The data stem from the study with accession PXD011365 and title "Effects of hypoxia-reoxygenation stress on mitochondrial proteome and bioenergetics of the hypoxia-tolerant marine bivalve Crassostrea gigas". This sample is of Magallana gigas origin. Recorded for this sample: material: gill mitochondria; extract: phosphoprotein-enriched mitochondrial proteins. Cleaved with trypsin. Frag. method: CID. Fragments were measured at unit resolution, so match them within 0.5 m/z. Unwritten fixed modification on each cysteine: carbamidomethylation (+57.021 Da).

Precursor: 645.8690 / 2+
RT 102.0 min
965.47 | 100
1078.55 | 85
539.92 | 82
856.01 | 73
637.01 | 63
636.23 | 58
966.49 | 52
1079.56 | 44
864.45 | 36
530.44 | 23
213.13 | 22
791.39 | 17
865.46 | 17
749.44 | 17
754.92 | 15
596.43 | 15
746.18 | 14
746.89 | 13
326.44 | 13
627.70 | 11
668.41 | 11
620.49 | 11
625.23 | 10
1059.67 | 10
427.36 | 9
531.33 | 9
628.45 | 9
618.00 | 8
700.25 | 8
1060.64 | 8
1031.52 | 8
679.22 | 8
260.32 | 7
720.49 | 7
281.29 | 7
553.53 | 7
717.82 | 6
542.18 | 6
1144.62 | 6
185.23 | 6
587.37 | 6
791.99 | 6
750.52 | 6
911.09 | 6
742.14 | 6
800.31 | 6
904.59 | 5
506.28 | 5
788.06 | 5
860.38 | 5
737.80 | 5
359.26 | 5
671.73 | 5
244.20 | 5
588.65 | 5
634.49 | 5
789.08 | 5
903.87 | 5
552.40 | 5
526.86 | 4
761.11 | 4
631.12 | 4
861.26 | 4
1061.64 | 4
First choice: VLITDENFVLK, probability 99%
Modifications: none | Chemical formula: C60H99N13O18 | Theoretical neutral mass: 1289.7231 Da | Precursor mass error: +0.3 ppm | Matched intensity: 59% | Bonds covered: 10 of 10 | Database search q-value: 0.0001 | Protein match: Integrin alpha second immunoglobulin-like domain-containing protein (A0A8W8M8W7) | Protein's organism: Magallana gigas | Measured neutral mass: 1289.723 Da | Order not shown by the fragments: none
Fragment matches: 260.32 -> y2 +LK, 359.26 -> y3 +V, 506.28 -> y4 +F, 620.49 -> y5 +N, 749.44 -> y6 +E, 864.45 -> y7 +D, 965.47 -> y8 +T, 1078.55 -> y9 +I, 539.92 -> y9++, 596.43 -> y10++ +L, 213.13 -> b2 +VL, 326.44 -> b3 +I, 427.36 -> b4 +T, 542.18 -> b5 +D, 1031.52 -> b9, 1144.62 -> b10 +L, 185.23 -> a2, 904.59 -> a8, 637.01 -> p-H2O++, 750.52 -> y6 isotope, 865.46 -> y7 isotope, 966.49 -> y8 isotope, 1079.56 -> y9 isotope